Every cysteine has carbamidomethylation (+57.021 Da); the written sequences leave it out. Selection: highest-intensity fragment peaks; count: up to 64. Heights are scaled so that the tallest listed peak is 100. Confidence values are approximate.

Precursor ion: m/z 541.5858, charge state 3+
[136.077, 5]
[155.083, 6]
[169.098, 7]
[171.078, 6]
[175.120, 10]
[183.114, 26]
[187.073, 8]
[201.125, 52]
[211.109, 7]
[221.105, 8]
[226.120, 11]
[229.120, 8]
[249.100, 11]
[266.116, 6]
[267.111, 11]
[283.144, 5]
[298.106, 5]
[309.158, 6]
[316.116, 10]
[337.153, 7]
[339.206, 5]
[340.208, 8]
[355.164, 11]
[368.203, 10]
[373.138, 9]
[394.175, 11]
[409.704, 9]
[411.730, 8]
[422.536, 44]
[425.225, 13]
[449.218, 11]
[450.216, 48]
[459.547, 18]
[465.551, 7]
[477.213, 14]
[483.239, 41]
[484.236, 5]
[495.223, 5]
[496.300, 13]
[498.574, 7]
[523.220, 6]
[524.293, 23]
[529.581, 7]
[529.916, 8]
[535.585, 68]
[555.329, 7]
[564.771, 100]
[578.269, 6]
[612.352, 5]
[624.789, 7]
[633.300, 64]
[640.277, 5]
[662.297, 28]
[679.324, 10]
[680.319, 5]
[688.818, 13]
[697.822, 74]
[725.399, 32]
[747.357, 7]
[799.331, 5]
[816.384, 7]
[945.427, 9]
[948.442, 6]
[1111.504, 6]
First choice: EVEHYFRPDMGSR
Confidence in the match: secure, 99%
Formula: C70H103N21O22S
Monoisotopic mass: 1621.7307 Da
Mass error: +3.0 ppm
Bond coverage: 9 of 12
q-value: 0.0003
From protein: Collagen alpha-6(VI) chain (COL6A6, A6NMZ7)
Species: Homo sapiens
Order taken from the database: P8-D9, M10-S12
Peak identities: 136.077: Imm-Y, 175.120: y1, 201.125: a2, 211.109: b2-H2O, 229.120: b2, 249.100: int EH-H2O, 267.111: int EH, 394.175: b6-H2O++, 409.704: y7++, 422.536: y10+++, 450.216: y4, 465.551: y11+++, 477.213: b4-H2O, 483.239: y8++, 495.223: b4, 498.574: y12+++, 535.585: parent-H2O+++, 564.771: y9++, 578.269: b9-H2O++, 624.789: y10-NH3++, 633.300: y10++, 640.277: b5-H2O, 662.297: y6, 688.818: y11-H2O++, 697.822: y11++, 747.357: y12++, 948.442: y8-NH3, 1111.504: y9-NH3

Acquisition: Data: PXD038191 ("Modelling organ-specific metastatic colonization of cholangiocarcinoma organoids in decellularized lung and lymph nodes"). Sample organism: Homo sapiens. The sample: material: decellularized lung tissue. Protein cleavage by trypsin. Tandem mass spectra were obtained on Orbitrap Fusion Lumos by means of HCD fragmentation.